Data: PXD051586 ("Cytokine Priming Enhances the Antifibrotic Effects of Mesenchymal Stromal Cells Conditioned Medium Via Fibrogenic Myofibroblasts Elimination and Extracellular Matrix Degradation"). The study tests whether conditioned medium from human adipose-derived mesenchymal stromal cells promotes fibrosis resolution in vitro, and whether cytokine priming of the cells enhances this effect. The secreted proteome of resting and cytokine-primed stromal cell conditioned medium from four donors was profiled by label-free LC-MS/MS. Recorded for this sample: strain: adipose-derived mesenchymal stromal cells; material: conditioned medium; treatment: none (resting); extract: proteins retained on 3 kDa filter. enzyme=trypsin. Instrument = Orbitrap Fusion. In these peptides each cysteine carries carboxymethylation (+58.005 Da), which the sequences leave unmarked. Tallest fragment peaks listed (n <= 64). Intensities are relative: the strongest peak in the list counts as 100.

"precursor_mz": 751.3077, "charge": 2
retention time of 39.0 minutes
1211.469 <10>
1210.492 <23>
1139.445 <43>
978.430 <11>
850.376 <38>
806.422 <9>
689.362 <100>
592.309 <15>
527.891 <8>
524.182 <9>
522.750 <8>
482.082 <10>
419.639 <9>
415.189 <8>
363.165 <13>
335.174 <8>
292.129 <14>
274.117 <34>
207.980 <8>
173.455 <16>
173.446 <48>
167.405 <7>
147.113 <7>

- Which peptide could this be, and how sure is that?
  GSFACQCPPGYQK
Confidence: 0.99
Could also be: none

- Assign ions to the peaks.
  {"147.113": "y(1)", "592.309": "y(5)", "689.362": "y(6)", "850.376": "y(7)", "978.430": "y(8)", "1139.445": "y(9)", "1210.492": "y(10)", "292.129": "b(3)", "363.165": "b(4)", "524.182": "b(5)", "274.117": "b(3)-H2O", "335.174": "a(4)"}